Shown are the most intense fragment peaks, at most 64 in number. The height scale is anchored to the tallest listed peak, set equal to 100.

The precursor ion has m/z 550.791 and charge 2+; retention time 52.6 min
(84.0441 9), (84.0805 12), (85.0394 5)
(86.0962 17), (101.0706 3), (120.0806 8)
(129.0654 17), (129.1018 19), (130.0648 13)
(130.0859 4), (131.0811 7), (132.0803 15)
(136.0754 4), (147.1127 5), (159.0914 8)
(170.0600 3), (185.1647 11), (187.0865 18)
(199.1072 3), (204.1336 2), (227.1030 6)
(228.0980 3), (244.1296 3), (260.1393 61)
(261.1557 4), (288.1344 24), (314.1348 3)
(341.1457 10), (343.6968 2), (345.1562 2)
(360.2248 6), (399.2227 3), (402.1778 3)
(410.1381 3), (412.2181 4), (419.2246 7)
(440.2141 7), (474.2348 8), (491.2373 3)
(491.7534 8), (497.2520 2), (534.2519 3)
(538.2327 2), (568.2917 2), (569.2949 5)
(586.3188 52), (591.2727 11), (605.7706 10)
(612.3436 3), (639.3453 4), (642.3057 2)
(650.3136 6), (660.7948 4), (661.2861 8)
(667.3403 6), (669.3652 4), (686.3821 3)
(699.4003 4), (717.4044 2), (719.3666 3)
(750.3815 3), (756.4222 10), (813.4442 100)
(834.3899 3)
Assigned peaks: 84.04 (immonium E-18); 84.08 (immonium K-17); 86.10 (immonium L/I); 129.10 (y1-18); 130.09 (y1-17); 147.11 (y1); 159.09 (immonium W); 199.11 (int. PE-28); 227.10 (int. PE); 260.14 (a2); 288.13 (b2); 341.15 (int. PEN); 345.16 (b3); 360.22 (y3); 402.18 (b4); 440.21 (int. PENV); 491.75 (y9-17^2+); 497.25 (b5-18); 569.29 (y5-17); 586.32 (y5); 699.40 (y6); 756.42 (y7); 813.44 (y8)
Candidate peptides:
1) TWGGLPENVK 95%
Modifications: none | Elemental formula: C50H77N13O15 | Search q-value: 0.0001 | Residues whose order the peaks leave open: T1-W2, P6-E7, N8-V9

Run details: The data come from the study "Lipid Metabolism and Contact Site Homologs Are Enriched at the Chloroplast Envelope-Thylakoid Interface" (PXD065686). The sample comes from Lathyrus oleraceus. Sample conditions: material: chloroplast membrane fraction; extract: sucrose gradient membrane fraction, in-gel tryptic digest. The digest was prepared with trypsin. Spectra were acquired on Orbitrap Eclipse.